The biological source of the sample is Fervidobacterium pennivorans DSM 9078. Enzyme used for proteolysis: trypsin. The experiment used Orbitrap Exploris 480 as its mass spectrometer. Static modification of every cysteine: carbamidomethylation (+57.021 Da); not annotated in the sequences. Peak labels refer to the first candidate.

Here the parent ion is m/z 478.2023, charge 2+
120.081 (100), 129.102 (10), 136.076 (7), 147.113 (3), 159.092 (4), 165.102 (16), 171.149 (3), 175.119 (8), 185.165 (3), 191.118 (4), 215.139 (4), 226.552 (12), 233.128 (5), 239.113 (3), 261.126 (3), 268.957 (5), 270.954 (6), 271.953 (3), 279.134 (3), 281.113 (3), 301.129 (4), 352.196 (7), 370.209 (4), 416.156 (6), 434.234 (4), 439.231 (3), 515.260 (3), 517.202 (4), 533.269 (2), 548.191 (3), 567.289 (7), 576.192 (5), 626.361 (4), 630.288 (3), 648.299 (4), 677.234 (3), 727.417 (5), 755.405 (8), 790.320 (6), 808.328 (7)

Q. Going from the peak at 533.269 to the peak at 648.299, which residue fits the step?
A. The peaks are 115.030 apart, matching aspartate (D) with residue mass 115.027.

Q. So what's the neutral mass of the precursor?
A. 954.390 Da, from (m/z − 1.00728) × 2.

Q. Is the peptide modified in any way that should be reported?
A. No.

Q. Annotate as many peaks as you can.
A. imm F = 120.081, imm Y = 136.076, y6 = 808.328, y3-H2O = 352.196, y6-H2O = 790.320, internal DYH = 416.156, internal YH = 301.129, y2-H2O = 215.139, y3 = 370.209, internal DYHT = 517.202, y5 = 648.299, y4-H2O = 515.260, internal HT = 239.113, y5-H2O = 630.288, y4 = 533.269

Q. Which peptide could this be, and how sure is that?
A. FCDYHTL
Match probability: 98%

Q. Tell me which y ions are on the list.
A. y3, y4, y5 and y6.